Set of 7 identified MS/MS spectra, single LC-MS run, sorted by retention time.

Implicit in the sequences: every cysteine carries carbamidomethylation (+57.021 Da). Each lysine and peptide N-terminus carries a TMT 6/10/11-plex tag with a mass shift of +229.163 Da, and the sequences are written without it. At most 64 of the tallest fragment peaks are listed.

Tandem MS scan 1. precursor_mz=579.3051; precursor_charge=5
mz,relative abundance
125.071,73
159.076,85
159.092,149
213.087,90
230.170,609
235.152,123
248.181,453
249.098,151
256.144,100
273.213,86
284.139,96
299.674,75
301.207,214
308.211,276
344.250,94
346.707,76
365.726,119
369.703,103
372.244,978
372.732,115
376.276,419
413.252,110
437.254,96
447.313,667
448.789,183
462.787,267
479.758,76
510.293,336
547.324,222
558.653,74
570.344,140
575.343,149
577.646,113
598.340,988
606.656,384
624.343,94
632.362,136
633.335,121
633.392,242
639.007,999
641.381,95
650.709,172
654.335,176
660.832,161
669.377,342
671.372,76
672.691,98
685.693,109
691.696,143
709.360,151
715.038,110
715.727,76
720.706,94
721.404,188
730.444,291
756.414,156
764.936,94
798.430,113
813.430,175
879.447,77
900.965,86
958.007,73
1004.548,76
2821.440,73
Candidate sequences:
#1 AAPEASGTPSSDAVSRLEEEM[+15.9949]RK - highly likely, 90%
Fragment ions:
- 598.34: b4
- 372.24: b2
- 230.17: intact tag
- 376.28: y1
- 669.38: b5
- 301.21: b1
- 813.43: b7
- 756.41: b6
- 570.34: a4
- 641.38: a5
- 344.25: a2
- 273.21: a1

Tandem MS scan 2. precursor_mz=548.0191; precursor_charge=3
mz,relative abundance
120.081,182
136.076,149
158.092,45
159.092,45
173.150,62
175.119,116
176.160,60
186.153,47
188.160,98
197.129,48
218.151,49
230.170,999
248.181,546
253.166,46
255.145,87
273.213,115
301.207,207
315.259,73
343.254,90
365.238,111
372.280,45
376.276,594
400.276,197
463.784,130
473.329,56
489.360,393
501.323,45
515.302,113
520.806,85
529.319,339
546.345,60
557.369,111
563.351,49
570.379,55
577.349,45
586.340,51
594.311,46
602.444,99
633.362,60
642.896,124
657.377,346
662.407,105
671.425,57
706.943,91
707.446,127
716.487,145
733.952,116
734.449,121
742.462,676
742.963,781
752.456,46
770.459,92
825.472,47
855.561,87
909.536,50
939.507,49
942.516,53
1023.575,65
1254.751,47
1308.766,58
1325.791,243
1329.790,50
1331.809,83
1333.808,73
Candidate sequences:
#1 AVEQIRNILK - almost certain, 99%
Fragment ions:
- 230.17: intact tag
- 742.46: a5
- 376.28: y1
- 489.36: y2
- 657.38: b4
- 529.32: b3
- 301.21: b1
- 400.28: b2
- 716.49: y4
- 463.78: b6++
- 273.21: a1
- 557.37: y7++
- 602.44: y3
- 770.46: b5
- 855.56: y5-NH3
- 520.81: b7++
- 1023.58: b7-NH3
- 671.43: y9++
- 909.54: b6-NH3
- 752.46: b5-H2O
- 501.32: a3
- 577.35: b8++
- 372.28: a2

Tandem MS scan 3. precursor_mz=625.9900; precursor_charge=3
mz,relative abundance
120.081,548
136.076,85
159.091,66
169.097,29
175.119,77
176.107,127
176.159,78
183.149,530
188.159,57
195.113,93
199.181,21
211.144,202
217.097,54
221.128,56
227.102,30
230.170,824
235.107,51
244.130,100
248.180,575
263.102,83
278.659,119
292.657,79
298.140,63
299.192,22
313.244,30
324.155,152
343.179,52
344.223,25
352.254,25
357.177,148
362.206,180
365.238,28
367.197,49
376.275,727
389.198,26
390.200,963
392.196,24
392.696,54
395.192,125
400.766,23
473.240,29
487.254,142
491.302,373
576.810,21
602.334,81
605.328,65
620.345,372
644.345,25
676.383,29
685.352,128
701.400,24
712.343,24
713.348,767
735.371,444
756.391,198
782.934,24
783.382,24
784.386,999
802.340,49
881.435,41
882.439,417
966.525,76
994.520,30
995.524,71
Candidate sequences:
#1 CPPEAPIFDEDK - almost certain, 99%
Fragment ions:
- 784.39: b5
- 390.20: b1
- 230.17: intact tag
- 713.35: b4
- 376.28: y1
- 120.08: imm F
- 183.15: internal-PI-CO
- 735.37: y4
- 882.44: y5
- 491.30: y2
- 620.35: y3
- 211.14: internal-PI
- 756.39: a5
- 362.21: a1
- 324.16: internal-PPE
- 487.25: b2
- 685.35: a4
- 395.19: internal-PPEA
- 195.11: internal-PP
- 263.10: internal-FD
- 602.33: y3-H2O
- 966.53: a7
- 995.52: y6
- 605.33: internal-PPEAPI
- 298.14: internal-PEA
- 235.11: internal-FD-CO
- 881.44: b6
- 994.52: b7
- 227.10: internal-PE
- 169.10: internal-AP
- 473.24: internal-PIFD

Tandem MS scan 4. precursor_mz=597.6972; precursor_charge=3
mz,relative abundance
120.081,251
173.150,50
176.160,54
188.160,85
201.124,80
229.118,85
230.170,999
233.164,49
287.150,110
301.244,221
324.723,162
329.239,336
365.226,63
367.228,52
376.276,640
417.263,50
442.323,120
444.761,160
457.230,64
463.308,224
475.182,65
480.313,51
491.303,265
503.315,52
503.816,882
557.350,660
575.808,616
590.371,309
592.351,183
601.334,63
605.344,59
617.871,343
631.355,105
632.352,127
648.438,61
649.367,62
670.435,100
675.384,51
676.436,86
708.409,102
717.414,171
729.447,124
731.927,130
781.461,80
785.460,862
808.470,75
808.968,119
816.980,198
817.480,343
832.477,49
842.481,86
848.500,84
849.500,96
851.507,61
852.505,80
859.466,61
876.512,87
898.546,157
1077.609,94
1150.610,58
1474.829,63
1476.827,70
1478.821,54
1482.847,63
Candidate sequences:
#1 VLDLDLFRVDK - almost certain, 99%
Fragment ions:
- 230.17: intact tag
- 503.82: y6++
- 785.46: b5
- 557.35: b3
- 376.28: y1
- 617.87: y8++
- 329.24: b1
- 590.37: y3
- 491.30: y2
- 120.08: imm F
- 301.24: a1
- 592.35: b8-H2O++
- 898.55: b6
- 731.93: y10++
- 729.45: y4-NH3
- 442.32: b2
- 708.41: b10++
- 670.44: b4
- 876.51: y5-NH3
- 229.12: internal-LD
- 201.12: internal-LD-CO
- 457.23: internal-LDLD
- 365.23: y4-NH3++
- 675.38: y9++
- 417.26: internal-LFR

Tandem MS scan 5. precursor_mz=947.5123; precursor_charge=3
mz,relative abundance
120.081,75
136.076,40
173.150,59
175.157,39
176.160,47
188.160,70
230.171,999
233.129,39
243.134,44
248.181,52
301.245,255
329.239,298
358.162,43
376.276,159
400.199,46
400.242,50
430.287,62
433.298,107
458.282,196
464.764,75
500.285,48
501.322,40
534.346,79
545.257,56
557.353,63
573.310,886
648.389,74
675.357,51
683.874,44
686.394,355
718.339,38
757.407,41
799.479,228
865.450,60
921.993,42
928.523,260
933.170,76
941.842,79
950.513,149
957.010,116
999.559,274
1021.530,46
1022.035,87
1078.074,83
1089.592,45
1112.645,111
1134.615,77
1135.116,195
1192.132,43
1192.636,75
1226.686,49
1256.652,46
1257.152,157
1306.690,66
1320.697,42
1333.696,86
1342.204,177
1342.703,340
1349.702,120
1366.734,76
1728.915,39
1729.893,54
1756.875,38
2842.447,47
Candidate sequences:
#1 VEDIIEAINTFPYRGGSTNTGK - almost certain, 99%
Fragment ions:
- 230.17: intact tag
- 573.31: b3
- 686.39: b4
- 329.24: b1
- 999.56: b7
- 928.52: b6
- 301.25: a1
- 799.48: b5
- 458.28: b2
- 1135.12: y19++ isotope
- 376.28: y1
- 950.51: y8
- 1349.70: y11-NH3
- 957.01: y16++
- 1112.65: b8
- 433.30: y2
- 1022.04: y17++ isotope
- 1078.07: y18++
- 941.84: prec-NH3+++
- 534.35: y3
- 1134.62: y19++
- 1366.73: y11
- 120.08: imm F
- 1192.64: y20++ isotope
- 648.39: y4
- 430.29: a2
- 675.36: y11-NH3++
- 1226.69: b9
- 1256.65: y21++
- 1021.53: y17++
- 1089.59: y9-NH3
- 683.87: y11++
- 243.13: internal-IE
- 1192.13: y20++
- 358.16: internal-EDI
- 757.41: y12++
- 136.08: imm Y

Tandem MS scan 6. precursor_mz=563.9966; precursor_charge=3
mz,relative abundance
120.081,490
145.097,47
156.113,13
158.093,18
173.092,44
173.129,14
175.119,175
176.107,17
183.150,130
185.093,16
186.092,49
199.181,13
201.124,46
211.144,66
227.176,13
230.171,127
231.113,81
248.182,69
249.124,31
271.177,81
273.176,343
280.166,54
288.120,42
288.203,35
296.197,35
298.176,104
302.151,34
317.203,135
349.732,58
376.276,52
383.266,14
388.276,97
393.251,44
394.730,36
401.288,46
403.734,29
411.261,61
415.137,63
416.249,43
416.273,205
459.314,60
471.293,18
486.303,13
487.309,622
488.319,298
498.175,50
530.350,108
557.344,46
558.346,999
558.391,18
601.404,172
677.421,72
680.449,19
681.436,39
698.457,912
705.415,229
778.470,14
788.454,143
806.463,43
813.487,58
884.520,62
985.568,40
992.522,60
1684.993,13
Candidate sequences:
#1 SVAAFTADPLSLLR - almost certain, 99%
Fragment ions:
- 558.35: b4
- 698.46: y6
- 487.31: b3
- 120.08: imm F
- 488.32: y4
- 705.42: b5
- 416.27: b2
- 175.12: y1
- 601.40: y5
- 788.45: b6-H2O
- 317.20: b1
- 183.15: internal-PL-CO
- 230.17: intact tag
- 530.35: a4
- 298.18: internal-PLS
- 388.28: a2
- 271.18: y2-NH3
- 231.11: internal-FT-H2O
- 677.42: a5
- 211.14: internal-PL
- 884.52: y8
- 411.26: internal-PLSL
- 459.31: a3
- 992.52: b8
- 813.49: y7
- 349.73: y6++
- 280.17: internal-PLS-H2O
- 145.10: internal-TA-CO
- 401.29: y3
- 201.12: internal-LS
- 173.09: internal-TA
- 806.46: b6
- 288.12: internal-TAD
- 985.57: y9
- 681.44: y6-NH3
- 288.20: y2
- 249.12: internal-FT
- 680.45: y6-H2O
- 158.09: y1-NH3
- 471.29: y4-NH3
- 173.13: internal-LS-CO
- 778.47: a6
- 199.18: internal-LL-CO
- 227.18: internal-LL

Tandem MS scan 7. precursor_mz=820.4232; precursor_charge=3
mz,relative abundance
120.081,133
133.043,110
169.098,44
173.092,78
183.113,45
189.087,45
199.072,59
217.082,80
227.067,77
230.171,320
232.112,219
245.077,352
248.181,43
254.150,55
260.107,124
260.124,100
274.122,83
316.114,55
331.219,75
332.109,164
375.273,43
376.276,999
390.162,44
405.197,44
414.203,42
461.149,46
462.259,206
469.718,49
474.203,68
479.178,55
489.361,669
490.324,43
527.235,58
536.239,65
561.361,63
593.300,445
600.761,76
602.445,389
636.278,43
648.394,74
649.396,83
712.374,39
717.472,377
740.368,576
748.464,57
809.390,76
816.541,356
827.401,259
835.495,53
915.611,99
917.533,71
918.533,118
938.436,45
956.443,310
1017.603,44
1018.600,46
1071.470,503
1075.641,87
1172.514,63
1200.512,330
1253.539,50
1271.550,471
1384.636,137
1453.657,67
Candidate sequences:
#1 TMMFSEDEALCVVDLLK - almost certain, 99%
Fragment ions:
- 376.28: y1
- 489.36: y2
- 740.37: b4
- 1071.47: b7
- 1271.55: b9
- 593.30: b3
- 602.45: y3
- 717.47: y4
- 816.54: y5
- 245.08: internal-ED
- 1200.51: b8
- 230.17: intact tag
- 956.44: b6
- 827.40: b5
- 232.11: internal-CV-CO
- 462.26: b2
- 332.11: internal-SED
- 1384.64: b10
- 120.08: imm F
- 260.11: internal-CV
- 133.04: imm C(cam)
- 915.61: y6
- 1075.64: y7
- 274.12: internal-LC
- 217.08: internal-SE
- 227.07: internal-ED-H2O
- 809.39: b5-H2O
- 331.22: b1
- 474.20: internal-EALC
- 1172.51: a8
- 199.07: internal-SE-H2O
- 316.11: internal-DEA
- 479.18: internal-FSED
- 1253.54: b9-H2O
- 461.15: internal-SEDE
- 189.09: internal-SE-CO
- 938.44: b6-H2O
- 712.37: a4

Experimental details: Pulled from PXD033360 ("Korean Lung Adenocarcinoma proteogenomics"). Origin (species): Homo sapiens. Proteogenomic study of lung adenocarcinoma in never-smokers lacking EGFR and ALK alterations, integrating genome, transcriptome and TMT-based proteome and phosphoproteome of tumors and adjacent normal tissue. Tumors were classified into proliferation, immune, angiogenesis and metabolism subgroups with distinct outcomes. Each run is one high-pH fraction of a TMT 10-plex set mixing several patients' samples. Sample details: material: lung tissue; clinical group: never-smoker lung adenocarcinoma without EGFR or ALK alteration; extract: tryptic peptides, high-pH reversed-phase fraction, global proteome; fraction: 21. Proteins were cut into peptides with trypsin. Fragmentation was carried out by HCD, with Q Exactive as the instrument.